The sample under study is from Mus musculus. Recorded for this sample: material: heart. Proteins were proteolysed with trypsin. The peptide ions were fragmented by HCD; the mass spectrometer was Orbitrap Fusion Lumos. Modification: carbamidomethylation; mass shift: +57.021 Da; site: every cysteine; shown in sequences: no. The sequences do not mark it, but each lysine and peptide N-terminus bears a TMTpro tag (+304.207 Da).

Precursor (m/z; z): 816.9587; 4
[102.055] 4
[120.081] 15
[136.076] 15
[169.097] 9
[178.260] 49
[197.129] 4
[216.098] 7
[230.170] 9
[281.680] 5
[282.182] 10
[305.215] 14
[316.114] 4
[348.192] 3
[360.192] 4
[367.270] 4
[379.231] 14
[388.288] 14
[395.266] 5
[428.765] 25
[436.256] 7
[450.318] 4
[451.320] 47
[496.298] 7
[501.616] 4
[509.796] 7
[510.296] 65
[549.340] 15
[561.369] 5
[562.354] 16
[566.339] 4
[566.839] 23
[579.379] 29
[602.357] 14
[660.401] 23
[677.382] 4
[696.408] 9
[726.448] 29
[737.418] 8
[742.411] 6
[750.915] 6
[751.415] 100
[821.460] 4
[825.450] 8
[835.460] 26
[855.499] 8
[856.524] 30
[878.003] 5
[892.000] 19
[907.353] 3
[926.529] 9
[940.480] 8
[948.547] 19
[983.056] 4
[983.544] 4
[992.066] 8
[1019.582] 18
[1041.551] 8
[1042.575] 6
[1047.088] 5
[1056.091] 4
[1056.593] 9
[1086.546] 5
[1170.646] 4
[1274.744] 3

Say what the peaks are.
102.06 imm. E; 120.08 imm. F; 169.10 int. PA; 216.10 int. SQ; 281.68 y2-NH3(2+); 282.18 int. PAL; 305.22 cleaved tag; 316.11 int. DAE; 395.27 int. PALL; 436.26 b1; 451.32 y1; 549.34 b2; 561.37 y2-H2O; 562.35 y2-NH3; 579.38 y2; 677.38 int. DEK; 696.41 b3; 726.45 y3; 742.41 b7-H2O(2+); 751.42 b7(2+); 825.45 b4; 835.46 b9(2+); 855.50 y4; 892.00 b10(2+); 926.53 y5; 940.48 b5; 948.55 b11(2+); 983.06 b12-H2O(2+); 983.54 b12-NH3(2+); 992.07 b12(2+); 1041.55 y6; 1047.09 b13-H2O(2+); 1056.09 b13(2+); 1056.59 b13(2+) iso1

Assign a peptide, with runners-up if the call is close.
MIFEDEKPALLSQIDAEFQK
Estimated probability: 99%